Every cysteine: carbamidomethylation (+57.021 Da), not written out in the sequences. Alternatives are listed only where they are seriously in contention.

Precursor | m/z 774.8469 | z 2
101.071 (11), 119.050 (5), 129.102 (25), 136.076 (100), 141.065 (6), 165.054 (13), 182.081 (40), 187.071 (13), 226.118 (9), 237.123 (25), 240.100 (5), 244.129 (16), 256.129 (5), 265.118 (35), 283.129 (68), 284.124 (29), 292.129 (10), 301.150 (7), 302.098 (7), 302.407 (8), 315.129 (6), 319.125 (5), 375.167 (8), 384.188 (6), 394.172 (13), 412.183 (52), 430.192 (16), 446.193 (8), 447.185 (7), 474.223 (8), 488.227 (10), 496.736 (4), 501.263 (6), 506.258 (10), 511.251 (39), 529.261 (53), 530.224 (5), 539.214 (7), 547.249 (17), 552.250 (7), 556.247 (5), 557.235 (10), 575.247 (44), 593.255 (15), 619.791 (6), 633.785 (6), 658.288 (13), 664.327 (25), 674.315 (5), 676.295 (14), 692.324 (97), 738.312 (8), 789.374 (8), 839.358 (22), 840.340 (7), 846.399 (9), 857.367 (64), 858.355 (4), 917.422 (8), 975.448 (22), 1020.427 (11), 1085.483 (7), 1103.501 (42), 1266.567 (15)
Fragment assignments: 182.08 [y1 +Y], 283.13 [y2 +T], 446.19 [y3 +Y], 857.37 [y7], 1020.43 [y8 +Y], 187.07 [b2 +AD], 302.10 [b3 +D], 430.19 [b4 +K], 529.26 [b5 +V], 692.32 [b6 +Y], 789.37 [b7 +P], 846.40 [b8 +G], 975.45 [b9 +E], 488.23 [b9 2+], 1103.50 [b10 +Q], 552.25 [b10 2+], 1266.57 [b11 +Y], 633.79 [b11 2+], 265.12 [y2-H2O], 839.36 [y7-H2O], 840.34 [y7-NH3], 412.18 [b4-H2O], 511.25 [b5-H2O], 674.32 [b6-H2O], 1085.48 [b10-H2O], 501.26 [a5], 664.33 [a6], 244.13 [int. DK], 284.12 [int. PGE], 292.13 [int. QY], 315.13 [int. GEQ], 447.19 [int. YPGE], 506.26 [int. DKVY], 575.25 [int. PGEQY], 676.30 [int. PGEQYT], 101.07 [imm. Q], 136.08 [imm. Y]
Putative peptide: ADDKVYPGEQYTY (confidence 0.99)
Intensity explained: 79%
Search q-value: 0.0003
Protein: Ceruloplasmin (CP, P00450)
Position in protein: 145-157
Specificity: one end was not made by the enzyme
Stretches of unproven order: A1-D2

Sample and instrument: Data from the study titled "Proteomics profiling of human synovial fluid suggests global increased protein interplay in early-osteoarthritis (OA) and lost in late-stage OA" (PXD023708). Material from Homo sapiens was analysed. Sample details: material: synovial fluid; clinical group: knee osteoarthritis. Digestion enzyme: trypsin. Mass spectrometer Q Exactive HF-X, fragmentation HCD.